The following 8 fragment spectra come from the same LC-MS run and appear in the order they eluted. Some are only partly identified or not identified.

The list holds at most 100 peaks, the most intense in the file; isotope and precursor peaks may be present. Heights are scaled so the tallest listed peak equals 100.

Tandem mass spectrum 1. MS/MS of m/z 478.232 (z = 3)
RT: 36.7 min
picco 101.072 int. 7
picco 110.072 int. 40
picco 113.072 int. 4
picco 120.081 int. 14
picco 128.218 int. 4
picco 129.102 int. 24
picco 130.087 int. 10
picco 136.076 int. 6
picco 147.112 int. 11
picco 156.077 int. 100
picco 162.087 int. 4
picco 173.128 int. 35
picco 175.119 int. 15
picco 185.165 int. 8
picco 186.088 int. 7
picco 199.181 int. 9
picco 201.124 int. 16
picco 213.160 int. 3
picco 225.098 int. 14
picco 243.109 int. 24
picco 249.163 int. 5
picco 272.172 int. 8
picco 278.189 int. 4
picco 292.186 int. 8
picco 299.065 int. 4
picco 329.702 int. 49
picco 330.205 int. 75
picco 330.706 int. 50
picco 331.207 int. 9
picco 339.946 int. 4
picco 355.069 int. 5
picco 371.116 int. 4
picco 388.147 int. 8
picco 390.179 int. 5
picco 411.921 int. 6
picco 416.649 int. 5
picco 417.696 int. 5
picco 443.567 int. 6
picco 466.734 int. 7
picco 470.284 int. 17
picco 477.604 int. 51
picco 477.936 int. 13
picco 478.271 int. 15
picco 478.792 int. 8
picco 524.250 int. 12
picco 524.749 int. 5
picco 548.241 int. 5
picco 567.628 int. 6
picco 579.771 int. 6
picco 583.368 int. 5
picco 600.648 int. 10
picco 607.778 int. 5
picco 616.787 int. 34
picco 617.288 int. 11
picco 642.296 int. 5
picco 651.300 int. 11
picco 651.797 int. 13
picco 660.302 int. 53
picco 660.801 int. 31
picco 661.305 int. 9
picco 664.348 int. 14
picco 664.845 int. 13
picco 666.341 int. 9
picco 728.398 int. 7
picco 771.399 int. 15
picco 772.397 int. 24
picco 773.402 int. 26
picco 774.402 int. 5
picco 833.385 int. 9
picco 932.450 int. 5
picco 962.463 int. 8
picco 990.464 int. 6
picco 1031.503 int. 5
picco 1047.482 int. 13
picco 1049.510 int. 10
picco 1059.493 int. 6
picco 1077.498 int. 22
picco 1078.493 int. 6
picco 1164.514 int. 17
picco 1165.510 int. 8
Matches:
- LSGQDVERGTFSH - 0.99
Stretches of unproven order: G3-Q4, E7-R8, G9-T10
Assignments: 156.077 is y(1), 660.302 is y(12)^2+, 110.072 is immonium H, 173.128 is a(2), 616.787 is y(11)^2+, 660.801 is y(12)^2+ M+1, 243.109 is y(2), 201.124 is b(2), 120.081 is immonium F, 225.098 is y(2)-18, 651.797 is y(12)-17^2+, 1047.482 is y(9), 524.250 is y(9)^2+, 617.288 is y(11)^2+ M+1, 651.300 is y(12)-18^2+, 661.305 is y(12)^2+ M+2, 833.385 is y(7), 388.147 is internal-SGQD, 186.088 is internal-GQ, 466.734 is y(8)^2+, 101.072 is immonium Q, 579.771 is y(10)-17^2+, 390.179 is y(3), 607.778 is y(11)-18^2+, 548.241 is y(5), 932.450 is y(8), 524.749 is y(9)^2+ M+1

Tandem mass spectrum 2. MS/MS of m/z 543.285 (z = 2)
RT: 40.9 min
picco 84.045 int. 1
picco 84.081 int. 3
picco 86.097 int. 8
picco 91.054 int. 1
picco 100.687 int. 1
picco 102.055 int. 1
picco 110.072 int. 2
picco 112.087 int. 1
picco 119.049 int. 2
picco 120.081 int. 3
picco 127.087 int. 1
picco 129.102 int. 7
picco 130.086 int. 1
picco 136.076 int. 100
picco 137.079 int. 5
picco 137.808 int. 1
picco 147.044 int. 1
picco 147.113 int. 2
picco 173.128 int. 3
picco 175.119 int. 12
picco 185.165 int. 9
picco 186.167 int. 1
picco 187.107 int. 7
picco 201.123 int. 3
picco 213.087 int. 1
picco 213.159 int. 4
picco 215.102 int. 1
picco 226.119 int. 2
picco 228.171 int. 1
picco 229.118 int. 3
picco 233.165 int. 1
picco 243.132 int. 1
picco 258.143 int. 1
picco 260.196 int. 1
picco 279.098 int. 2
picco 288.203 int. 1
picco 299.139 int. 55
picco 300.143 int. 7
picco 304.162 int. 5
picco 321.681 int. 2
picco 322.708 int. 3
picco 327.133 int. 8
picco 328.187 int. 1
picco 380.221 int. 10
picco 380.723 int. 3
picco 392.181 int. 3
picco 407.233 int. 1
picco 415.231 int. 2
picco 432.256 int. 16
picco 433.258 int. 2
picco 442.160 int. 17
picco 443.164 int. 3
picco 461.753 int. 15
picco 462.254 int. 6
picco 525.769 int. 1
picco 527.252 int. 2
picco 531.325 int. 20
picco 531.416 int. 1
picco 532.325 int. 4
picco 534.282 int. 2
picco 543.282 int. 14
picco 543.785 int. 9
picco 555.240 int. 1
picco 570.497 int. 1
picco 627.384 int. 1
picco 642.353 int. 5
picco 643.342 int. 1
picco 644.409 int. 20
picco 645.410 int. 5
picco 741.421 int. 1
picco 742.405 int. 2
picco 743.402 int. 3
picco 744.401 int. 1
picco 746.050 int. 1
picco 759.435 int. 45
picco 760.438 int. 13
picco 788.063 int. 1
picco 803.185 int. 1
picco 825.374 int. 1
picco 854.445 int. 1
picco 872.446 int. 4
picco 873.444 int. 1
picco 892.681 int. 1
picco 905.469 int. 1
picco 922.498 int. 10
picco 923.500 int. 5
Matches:
- YYDLVKER - 0.99
Source protein: 2-oxoglutarate dehydrogenase-like, mitochondrial (Ogdhl, E9Q7L0)
Stretches of unproven order: none
Assignments: 136.076 is immonium Y, 299.139 is a(2), 759.435 is y(6), 531.325 is y(4), 644.409 is y(5), 442.160 is b(3), 432.256 is y(3), 461.753 is y(7)^2+, 543.282 is precursor^2+, 760.438 is y(6) M+1, 175.119 is y(1), 922.498 is y(7), 380.221 is y(6)^2+, 185.165 is internal-LV-28, 543.785 is precursor^2+ M+1, 327.133 is b(2), 86.097 is immonium L/I, 300.143 is a(2) M+1, 462.254 is y(7)^2+ M+1, 137.079 is immonium Y M+1, 645.410 is y(5) M+1, 923.500 is y(7) M+1, 304.162 is y(2), 213.159 is internal-LV, 532.325 is y(4) M+1, 322.708 is y(5)^2+, 84.081 is immonium K-17, 380.723 is y(6)^2+ M+1, 201.123 is internal-DL-28, 443.164 is b(3) M+1, 229.118 is internal-DL, 392.181 is internal-YDL, 415.231 is y(3)-17, 279.098 is internal-YD, 433.258 is y(3) M+1, 742.405 is y(6)-17, 527.252 is a(4), 534.282 is precursor-18^2+, 228.171 is internal-VK, 555.240 is b(4), 84.045 is immonium E-18, 741.421 is y(6)-18, 112.087 is immonium R-17, 627.384 is y(5)-17, 186.167 is internal-LV-28 M+1, 328.187 is internal-DLV, 258.143 is internal-KE, 102.055 is immonium E, 905.469 is y(7)-17

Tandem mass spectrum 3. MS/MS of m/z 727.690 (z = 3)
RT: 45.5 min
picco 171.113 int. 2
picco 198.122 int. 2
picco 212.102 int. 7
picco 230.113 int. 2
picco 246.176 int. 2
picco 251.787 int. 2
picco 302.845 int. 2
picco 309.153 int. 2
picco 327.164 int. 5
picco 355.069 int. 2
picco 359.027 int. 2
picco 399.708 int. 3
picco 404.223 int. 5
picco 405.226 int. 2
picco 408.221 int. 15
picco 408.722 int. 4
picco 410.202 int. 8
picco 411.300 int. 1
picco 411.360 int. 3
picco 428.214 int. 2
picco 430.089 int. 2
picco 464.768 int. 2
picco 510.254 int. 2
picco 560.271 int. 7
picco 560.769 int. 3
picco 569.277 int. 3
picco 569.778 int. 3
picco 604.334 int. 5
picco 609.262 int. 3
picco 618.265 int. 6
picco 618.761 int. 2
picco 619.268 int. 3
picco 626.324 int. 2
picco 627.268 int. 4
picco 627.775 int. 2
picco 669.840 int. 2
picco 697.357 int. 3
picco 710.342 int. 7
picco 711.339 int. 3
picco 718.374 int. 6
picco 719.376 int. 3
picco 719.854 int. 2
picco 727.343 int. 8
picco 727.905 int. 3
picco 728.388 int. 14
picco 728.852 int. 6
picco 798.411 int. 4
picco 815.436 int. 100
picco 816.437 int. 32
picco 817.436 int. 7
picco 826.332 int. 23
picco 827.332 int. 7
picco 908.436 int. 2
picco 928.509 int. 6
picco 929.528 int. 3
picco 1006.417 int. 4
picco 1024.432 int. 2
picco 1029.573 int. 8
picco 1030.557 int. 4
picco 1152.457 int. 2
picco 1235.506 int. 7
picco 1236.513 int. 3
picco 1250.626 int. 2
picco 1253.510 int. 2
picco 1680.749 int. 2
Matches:
- KSTSSS[+79.9663]PAPTQTLPNSITQR - 0.50
- KSTSS[+79.9663]SPAPTQTLPNSITQR - 0.15
- KS[+79.9663]TSSSPAPTQTLPNSITQR - 0.10
- KSTS[+79.9663]SSPAPTQTLPNSITQR - 0.10
Source protein: Treacle protein (Tcof1, O08784)
Assignments, assuming the first: 815.436 is y(7), 816.437 is y(7) M+1, 826.332 is b(8), 408.221 is y(7)^2+, 1029.573 is y(9), 827.332 is b(8) M+1, 560.271 is b(6)-98, 817.436 is y(7) M+2, 212.102 is internal-PN, 1235.506 is b(12)-18, 618.265 is b(12)-18^2+, 928.509 is y(8), 718.374 is y(6), 327.164 is internal-PTQ, 404.223 is y(3), 604.334 is y(5), 627.268 is b(12)^2+, 1006.417 is b(10)-18, 408.722 is y(7)^2+ M+1, 798.411 is y(7)-17, 1236.513 is b(12)-18 M+1, 719.376 is y(6) M+1, 619.268 is b(12)-18^2+ M+2, 399.708 is y(7)-17^2+, 618.761 is b(12)-18^2+ M+1, 627.775 is b(12)^2+ M+1, 309.153 is internal-PTQ-18, 428.214 is internal-PTQT, 405.226 is y(3) M+1, 1024.432 is b(10), 669.840 is y(12)-17^2+, 198.122 is b(2)-18, 464.768 is y(8)^2+, 230.113 is internal-TQ

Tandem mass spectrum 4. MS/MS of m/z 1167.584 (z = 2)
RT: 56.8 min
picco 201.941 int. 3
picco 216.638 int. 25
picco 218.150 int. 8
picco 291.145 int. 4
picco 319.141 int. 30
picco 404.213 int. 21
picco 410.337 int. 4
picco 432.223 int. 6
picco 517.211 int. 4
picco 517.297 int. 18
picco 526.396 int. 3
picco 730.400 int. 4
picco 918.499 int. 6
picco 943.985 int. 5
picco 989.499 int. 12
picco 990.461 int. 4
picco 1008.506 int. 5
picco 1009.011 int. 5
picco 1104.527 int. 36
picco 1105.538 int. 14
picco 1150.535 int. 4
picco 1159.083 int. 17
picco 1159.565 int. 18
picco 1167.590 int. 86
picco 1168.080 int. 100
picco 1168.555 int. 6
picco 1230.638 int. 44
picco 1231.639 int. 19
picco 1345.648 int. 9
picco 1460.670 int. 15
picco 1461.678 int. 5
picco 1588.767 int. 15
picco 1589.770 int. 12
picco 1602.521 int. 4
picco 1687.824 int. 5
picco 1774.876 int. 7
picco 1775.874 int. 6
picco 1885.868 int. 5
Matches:
- NGFIQSVKDDPSQSTNVLGEAK - 0.75
Assignments: 1230.638 is y(12), 1104.527 is b(10), 319.141 is b(3), 404.213 is y(4), 1231.639 is y(12) M+1, 517.297 is y(5), 1159.083 is precursor-17^2+, 1588.767 is y(15), 1460.670 is y(14), 1105.538 is b(10) M+1, 989.499 is b(9), 1589.770 is y(15) M+1, 1345.648 is y(13), 218.150 is y(2), 1774.876 is y(17), 1775.874 is y(17) M+1, 432.223 is b(4), 918.499 is y(9), 1461.678 is y(14) M+1, 1009.011 is y(19)^2+ M+1, 1687.824 is y(16), 1008.506 is y(19)^2+, 730.400 is y(7), 291.145 is a(3)

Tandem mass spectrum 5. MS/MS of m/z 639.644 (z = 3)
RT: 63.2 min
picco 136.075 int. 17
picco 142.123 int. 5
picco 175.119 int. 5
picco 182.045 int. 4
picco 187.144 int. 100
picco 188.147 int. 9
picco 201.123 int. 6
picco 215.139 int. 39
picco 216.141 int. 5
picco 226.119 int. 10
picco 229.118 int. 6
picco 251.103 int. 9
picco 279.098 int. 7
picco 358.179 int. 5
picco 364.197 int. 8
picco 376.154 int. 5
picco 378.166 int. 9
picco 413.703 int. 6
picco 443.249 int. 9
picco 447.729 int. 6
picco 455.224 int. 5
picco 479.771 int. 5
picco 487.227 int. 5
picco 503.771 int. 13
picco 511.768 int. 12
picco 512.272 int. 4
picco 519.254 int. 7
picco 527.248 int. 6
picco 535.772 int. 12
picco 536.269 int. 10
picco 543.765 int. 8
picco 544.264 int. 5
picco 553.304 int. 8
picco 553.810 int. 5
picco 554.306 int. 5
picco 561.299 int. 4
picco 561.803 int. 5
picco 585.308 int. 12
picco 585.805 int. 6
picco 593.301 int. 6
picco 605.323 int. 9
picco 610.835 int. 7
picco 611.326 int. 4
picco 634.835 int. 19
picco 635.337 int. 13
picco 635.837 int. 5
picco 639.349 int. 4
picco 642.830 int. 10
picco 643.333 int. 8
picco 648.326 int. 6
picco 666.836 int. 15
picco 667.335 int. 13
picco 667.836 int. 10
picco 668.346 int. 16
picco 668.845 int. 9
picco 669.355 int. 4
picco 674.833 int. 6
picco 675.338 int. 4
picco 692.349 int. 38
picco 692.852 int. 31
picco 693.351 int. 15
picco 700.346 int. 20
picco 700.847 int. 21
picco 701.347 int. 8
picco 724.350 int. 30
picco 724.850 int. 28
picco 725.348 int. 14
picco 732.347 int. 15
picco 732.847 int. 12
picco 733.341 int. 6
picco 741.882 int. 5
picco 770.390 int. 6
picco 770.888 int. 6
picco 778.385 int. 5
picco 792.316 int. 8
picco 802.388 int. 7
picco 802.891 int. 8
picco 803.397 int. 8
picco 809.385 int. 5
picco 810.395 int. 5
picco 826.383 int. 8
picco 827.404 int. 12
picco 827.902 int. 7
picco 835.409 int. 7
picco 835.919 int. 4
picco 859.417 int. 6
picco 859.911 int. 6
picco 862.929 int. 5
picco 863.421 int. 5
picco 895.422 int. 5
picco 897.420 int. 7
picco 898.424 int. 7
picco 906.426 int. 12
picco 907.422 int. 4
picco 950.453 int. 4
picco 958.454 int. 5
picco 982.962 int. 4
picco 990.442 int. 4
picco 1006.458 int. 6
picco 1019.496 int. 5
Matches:
- LGEHFNQAIEEWSVEK with an M+1 precursor - 0.30
Assignments: 666.836 is y(11)^2+, 667.335 is y(11)^2+ M+1, 906.426 is y(7), 667.836 is y(11)^2+ M+2, 826.383 is b(7), 897.420 is b(8), 898.424 is b(8) M+1, 648.326 is y(5), 413.703 is b(7)^2+, 1019.496 is y(8), 907.422 is y(7) M+1

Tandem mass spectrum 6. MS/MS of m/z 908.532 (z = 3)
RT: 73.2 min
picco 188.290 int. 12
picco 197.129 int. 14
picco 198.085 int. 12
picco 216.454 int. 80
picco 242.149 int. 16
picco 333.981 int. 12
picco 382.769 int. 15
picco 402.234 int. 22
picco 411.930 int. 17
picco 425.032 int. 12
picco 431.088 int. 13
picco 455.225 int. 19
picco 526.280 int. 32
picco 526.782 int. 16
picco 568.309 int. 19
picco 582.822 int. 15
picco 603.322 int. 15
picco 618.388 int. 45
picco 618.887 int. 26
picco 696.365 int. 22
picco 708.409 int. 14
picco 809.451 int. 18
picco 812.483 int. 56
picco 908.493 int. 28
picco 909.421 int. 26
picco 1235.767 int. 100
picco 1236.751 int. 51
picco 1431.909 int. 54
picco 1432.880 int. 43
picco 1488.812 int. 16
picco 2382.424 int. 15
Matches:
- TPQQIQLNQLQPVPVVKPTVLPGTK - 0.90
Source protein: TATA-box binding protein associated factor 4 (Taf4, E9QAP7)
Stretches of unproven order: T1-Q4, N8-V13, P14-K17, P18-L21, P22-K25
Assignments: 1235.767 is y(12), 812.483 is y(8), 618.388 is y(12)^2+, 618.887 is y(12)^2+ M+1, 696.365 is b(6), 402.234 is y(4), 455.225 is b(4), 568.309 is b(5), 809.451 is b(7), 242.149 is internal-QI, 1488.812 is b(13), 197.129 is internal-PV

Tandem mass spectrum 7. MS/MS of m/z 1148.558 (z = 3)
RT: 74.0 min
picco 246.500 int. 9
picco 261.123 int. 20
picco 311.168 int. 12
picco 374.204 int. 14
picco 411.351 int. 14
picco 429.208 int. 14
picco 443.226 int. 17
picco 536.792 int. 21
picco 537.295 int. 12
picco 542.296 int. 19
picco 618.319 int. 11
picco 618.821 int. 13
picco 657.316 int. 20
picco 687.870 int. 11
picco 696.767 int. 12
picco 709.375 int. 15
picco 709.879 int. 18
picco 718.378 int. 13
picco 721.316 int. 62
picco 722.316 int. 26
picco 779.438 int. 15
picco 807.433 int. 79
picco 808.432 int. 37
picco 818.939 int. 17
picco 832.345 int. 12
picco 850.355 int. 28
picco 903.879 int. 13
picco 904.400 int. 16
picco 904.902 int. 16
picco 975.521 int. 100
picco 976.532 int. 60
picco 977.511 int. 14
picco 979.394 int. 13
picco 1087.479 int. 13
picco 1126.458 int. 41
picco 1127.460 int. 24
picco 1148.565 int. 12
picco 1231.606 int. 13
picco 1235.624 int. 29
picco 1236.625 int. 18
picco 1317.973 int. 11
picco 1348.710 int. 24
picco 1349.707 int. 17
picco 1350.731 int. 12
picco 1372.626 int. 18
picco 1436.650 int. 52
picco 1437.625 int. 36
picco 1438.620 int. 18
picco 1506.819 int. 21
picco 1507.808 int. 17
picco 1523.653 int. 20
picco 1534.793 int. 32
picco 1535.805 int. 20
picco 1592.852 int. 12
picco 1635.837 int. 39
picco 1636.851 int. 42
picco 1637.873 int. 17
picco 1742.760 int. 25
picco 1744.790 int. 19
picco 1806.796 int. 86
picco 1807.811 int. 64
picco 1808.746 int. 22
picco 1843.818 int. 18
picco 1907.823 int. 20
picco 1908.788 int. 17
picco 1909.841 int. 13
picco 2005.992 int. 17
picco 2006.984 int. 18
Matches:
- YLRSTSVPAPYISVTPDASPNVFEEPESNM[+15.9949]K with an M+2 precursor - 0.90
- YLRSTSVPAPYISVTPDASPNVFEEP[+15.9949]ESNMK with an M+2 precursor - 0.05
Source protein: E3 ubiquitin-protein ligase MYCBP2 (Mycbp2, Q7TPH6)
Stretches of unproven order: Y1-T5, S6-V7, P8-A9, P16-A18, P20-V22, P26-K31
Assignments, assuming the first: 975.521 is b(9), 1806.796 is y(16), 807.433 is b(7), 1807.811 is y(16) M+1, 721.316 is y(6), 976.532 is b(9) M+1, 1436.650 is y(12), 1636.851 is b(15) M+1, 1126.458 is y(9), 1635.837 is b(15), 808.432 is b(7) M+1, 1534.793 is b(14), 1235.624 is b(11), 850.355 is y(7), 722.316 is y(6) M+1, 1348.710 is b(12), 1127.460 is y(9) M+1, 536.792 is b(10)^2+, 1506.819 is a(14), 261.123 is internal-PY, 657.316 is y(6)-64, 1907.823 is y(17), 1535.805 is b(14) M+1, 1523.653 is y(13), 542.296 is internal-PAPYI, 709.879 is b(13)-17^2+, 1236.625 is b(11) M+1, 2006.984 is b(19) M+1, 1372.626 is y(12)-64, 1843.818 is y(17)-64, 1349.707 is b(12) M+1, 2005.992 is b(19), 779.438 is a(7), 709.375 is b(13)-18^2+, 374.204 is internal-PYI, 429.208 is internal-PAPY, 718.378 is b(13)^2+, 618.821 is b(11)^2+ M+1, 979.394 is y(8), 903.879 is y(16)^2+, 832.345 is y(7)-18, 311.168 is b(5)^2+, 537.295 is b(10)^2+ M+1, 618.319 is b(11)^2+

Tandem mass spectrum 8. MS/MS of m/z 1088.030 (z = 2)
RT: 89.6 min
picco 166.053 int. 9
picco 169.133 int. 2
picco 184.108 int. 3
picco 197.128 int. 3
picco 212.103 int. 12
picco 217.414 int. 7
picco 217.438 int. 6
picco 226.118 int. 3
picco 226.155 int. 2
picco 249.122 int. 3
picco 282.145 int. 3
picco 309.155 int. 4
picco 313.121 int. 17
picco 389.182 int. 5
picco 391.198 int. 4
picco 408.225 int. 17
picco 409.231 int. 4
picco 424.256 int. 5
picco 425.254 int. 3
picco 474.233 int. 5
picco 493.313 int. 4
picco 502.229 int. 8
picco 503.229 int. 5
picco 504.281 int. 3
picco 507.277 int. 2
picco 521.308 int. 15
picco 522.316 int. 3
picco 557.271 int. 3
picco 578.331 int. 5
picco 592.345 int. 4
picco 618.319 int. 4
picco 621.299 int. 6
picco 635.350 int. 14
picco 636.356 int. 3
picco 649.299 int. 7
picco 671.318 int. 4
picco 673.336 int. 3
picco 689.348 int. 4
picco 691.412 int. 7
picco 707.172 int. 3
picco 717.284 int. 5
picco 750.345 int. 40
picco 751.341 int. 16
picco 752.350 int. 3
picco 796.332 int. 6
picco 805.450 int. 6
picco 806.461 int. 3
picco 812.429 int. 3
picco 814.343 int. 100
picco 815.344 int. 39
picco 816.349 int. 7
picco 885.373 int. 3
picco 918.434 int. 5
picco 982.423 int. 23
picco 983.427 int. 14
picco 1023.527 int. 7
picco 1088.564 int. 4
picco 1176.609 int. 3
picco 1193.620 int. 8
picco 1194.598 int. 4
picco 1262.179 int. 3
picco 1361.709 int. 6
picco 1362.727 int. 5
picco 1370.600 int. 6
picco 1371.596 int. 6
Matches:
- AVPNPVINPYQPAPPSGYFM[+15.9949] - 0.90
Source protein: Polyadenylate-binding protein 1 (Pabpc1, P29341)
Stretches of unproven order: A1-V6, P9-Q11, P15-Y18
Assignments: 814.343 is y(7), 750.345 is y(7)-64, 815.344 is y(7) M+1, 982.423 is y(9), 313.121 is y(2), 521.308 is internal-PNPVI, 635.350 is internal-PNPVIN, 983.427 is y(9) M+1, 212.103 is internal-PN, 166.053 is y(1), 502.229 is internal-PPSGY, 1193.620 is b(11), 691.412 is b(7), 816.349 is y(7) M+2, 805.450 is b(8), 1370.600 is y(12), 796.332 is y(7)-18, 1361.709 is b(13), 1371.596 is y(12) M+1, 918.434 is y(9)-64, 503.229 is internal-PPSGY M+1, 389.182 is internal-PYQ, 717.284 is y(6), 424.256 is internal-NPVI, 578.331 is b(6), 309.155 is internal-PNP, 1176.609 is b(11)-17, 282.145 is internal-PPS, 249.122 is y(2)-64, 636.356 is internal-PNPVIN M+1, 885.373 is y(8), 226.118 is internal-QP, 197.128 is internal-VP, 184.108 is internal-PN-28, 557.271 is internal-PYQPA, 522.316 is internal-PNPVI M+1, 169.133 is internal-VP-28

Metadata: The specimen is from Mus musculus. Sample details: strain: NRAS-mutated mouse melanoma cells; material: cultured melanoma cells; medium: HAM F-12 with 10% fetal bovine serum; extract: anti-ARAF immunoprecipitation, on-bead tryptic digest. Proteolytic enzyme: trypsin. The instrument was Q Exactive HF-X, and the fragmentation method was HCD.